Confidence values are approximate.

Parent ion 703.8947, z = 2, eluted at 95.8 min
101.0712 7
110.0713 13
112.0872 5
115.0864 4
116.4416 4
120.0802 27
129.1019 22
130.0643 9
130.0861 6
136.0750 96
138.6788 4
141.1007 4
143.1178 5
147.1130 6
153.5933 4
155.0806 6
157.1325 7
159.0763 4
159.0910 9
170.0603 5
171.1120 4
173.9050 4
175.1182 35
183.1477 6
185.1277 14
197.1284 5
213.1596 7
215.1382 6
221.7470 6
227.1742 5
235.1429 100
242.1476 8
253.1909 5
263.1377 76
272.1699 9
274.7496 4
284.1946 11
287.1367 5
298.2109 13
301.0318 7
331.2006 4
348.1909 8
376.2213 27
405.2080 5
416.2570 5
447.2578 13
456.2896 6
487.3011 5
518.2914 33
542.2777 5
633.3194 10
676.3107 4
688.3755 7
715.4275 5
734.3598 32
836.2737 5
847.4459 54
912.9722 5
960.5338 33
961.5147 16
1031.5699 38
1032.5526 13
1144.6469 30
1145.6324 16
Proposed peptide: YVLAILTDLTER
Probability correct: 0.99
Next best: none in contention
PTMs: none; Monoisotopic mass: 1405.7817 Da; Precursor error: -4.9 ppm; Matched intensity: 69%; Bond coverage: 9 of 11; From protein: histidine kinase (NITMOv2_3002, A0A0K2GFP7); Residues whose order the peaks leave open: Y1-V2, T10-E11
Peak annotations:
175.12 → y1
405.21 → y3
518.29 → y4
633.32 → y5
734.36 → y6
847.45 → y7
960.53 → y8
1031.57 → y9
1144.65 → y10
263.14 → b2
376.22 → b3
447.26 → b4
287.14 → y2-NH3
235.14 → a2
157.13 → int. LA-CO
185.13 → int. LA
197.13 → int. LT-H2O
213.16 → int. VL
215.14 → int. LT
227.17 → int. IL
284.19 → int. VLA
298.21 → int. LAI
112.09 → Imm-R-NH3
136.08 → Imm-Y

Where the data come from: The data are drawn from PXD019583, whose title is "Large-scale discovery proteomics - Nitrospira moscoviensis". The specimen is from Nitrospira moscoviensis. Recorded for this sample: run type: fraction series; strain: M-1; genome: NZ_CP011801.1; material: cells; medium: NOB mineral salts medium with nitrite; setting: membrane bioreactor, steady state; extract: soluble protein fraction, high pH reversed-phase fractionated; fraction: high pH fraction 6. Enzyme used for proteolysis: trypsin. Instrument used: Q Exactive.